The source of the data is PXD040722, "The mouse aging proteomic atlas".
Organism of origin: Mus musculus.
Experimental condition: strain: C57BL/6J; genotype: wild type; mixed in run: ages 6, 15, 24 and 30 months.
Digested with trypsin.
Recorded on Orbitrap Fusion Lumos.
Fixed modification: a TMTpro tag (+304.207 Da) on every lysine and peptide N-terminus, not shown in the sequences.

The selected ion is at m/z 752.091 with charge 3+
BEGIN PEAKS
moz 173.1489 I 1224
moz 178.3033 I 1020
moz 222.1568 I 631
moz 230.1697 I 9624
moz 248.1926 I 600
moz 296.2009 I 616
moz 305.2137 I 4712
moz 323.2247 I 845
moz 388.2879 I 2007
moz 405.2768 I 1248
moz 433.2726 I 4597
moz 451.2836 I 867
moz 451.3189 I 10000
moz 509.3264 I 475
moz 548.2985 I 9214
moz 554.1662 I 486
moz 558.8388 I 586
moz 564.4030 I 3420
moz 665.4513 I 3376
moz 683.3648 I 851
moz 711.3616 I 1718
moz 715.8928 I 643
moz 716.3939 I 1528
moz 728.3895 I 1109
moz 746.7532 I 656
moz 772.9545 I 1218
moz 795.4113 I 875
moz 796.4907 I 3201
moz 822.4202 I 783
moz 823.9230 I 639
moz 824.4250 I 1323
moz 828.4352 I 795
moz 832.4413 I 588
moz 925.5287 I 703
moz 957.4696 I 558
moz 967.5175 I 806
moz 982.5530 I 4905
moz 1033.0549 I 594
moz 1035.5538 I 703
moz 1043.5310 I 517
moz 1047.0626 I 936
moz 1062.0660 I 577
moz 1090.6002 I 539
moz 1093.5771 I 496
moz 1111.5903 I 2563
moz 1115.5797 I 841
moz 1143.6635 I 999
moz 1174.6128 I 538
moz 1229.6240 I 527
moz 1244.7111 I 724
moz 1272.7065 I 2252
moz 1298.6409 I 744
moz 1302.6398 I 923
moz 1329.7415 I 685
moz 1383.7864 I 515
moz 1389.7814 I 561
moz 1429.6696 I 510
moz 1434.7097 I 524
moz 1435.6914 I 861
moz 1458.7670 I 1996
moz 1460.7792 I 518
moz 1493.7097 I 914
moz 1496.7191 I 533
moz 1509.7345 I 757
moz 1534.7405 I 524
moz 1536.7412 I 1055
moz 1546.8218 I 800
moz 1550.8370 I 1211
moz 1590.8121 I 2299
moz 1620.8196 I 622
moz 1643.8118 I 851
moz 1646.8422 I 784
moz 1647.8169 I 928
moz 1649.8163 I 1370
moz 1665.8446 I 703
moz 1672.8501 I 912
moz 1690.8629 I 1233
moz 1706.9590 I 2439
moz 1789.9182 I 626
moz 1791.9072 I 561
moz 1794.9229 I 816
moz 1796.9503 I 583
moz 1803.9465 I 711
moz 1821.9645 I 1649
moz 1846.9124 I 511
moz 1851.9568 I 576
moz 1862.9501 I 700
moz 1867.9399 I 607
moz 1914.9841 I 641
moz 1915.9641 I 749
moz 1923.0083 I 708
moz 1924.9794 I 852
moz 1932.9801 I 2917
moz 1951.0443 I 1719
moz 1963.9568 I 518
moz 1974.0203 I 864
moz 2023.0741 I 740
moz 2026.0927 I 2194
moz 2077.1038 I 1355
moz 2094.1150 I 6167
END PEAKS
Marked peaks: 451.3189: y1, 564.4030: y2, 665.4513: y3, 796.4907: y4, 925.5287: y5, 982.5530: y6, 1111.5903: y7, 1706.9590: y9, 433.2726: b1, 548.2985: b2, 711.3616: b3, 1143.6635: b4, 1272.7065: b5, 1458.7670: b7, 795.4113: b8^2, 1690.8629: b9, 1803.9465: b10, 1093.5771: y7-H2O, 1672.8501: b9-H2O, 405.2768: a1, 683.3648: a3, 1244.7111: a5, 305.2137: tag ion
Candidates, best first:
- QDYKEGEMTLK - 99%
Modified residues: only the fixed ones; Elemental formula: C81[13C]21H167N17[15N]6O30S; Bonds covered: 10 of 10; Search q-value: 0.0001; Measured neutral mass: 2253.251 Da; Residues whose order the peaks leave open: none